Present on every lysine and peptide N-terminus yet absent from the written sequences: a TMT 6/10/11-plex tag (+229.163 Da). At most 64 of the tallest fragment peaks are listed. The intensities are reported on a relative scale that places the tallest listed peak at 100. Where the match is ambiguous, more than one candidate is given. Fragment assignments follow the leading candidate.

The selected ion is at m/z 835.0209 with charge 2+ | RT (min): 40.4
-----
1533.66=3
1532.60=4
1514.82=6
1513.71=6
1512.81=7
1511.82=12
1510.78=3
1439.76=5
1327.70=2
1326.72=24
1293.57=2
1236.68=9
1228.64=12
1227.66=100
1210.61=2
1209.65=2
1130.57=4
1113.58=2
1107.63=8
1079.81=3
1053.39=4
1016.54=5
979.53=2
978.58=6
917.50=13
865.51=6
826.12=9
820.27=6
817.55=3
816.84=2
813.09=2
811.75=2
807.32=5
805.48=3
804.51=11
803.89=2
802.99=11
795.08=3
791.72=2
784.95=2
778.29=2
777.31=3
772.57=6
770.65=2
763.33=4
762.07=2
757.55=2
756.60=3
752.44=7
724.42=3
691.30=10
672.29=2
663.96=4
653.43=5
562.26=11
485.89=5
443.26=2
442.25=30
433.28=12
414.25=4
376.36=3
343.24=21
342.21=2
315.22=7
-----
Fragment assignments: 315.22 (a1); 343.24 (b1); 376.36 (y1); 414.25 (a2); 433.28 (y2); 442.25 (b2); 443.26 (b2 isotope); 562.26 (y3); 653.43 (b4); 663.96 (y10++); 691.30 (y4); 724.42 (a5); 752.44 (b5); 804.51 (y5); 805.48 (y5 isotope); 826.12 (p-H2O++); 865.51 (b6); 917.50 (y6); 978.58 (b7); 979.53 (b7 isotope); 1016.54 (y7); 1107.63 (b8); 1113.58 (y8-NH3); 1130.57 (y8); 1209.65 (y9-H2O); 1210.61 (y9-NH3); 1227.66 (y9); 1228.64 (y9 isotope); 1236.68 (b9); 1293.57 (b10); 1326.72 (y10); 1327.70 (y10 isotope)
Candidate: IVPNVLLEQ[+0.9840]GK [0.99]
Molecular formula: C71[13C]8H135N15[15N]2O21 | Precursor mass error: +2.7 ppm | Matched intensity: 73% | Bonds covered: 10 of 10 | Source protein: Citrate synthase, mitochondrial (CS, O75390) | Position in protein: 383-393 | Order not shown by the fragments: none

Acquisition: The sample comes from Homo sapiens. The peptides result from digestion with trypsin. Acquisition: CID on Orbitrap Fusion Lumos. The fragment scans are low resolution (about ±0.5 m/z).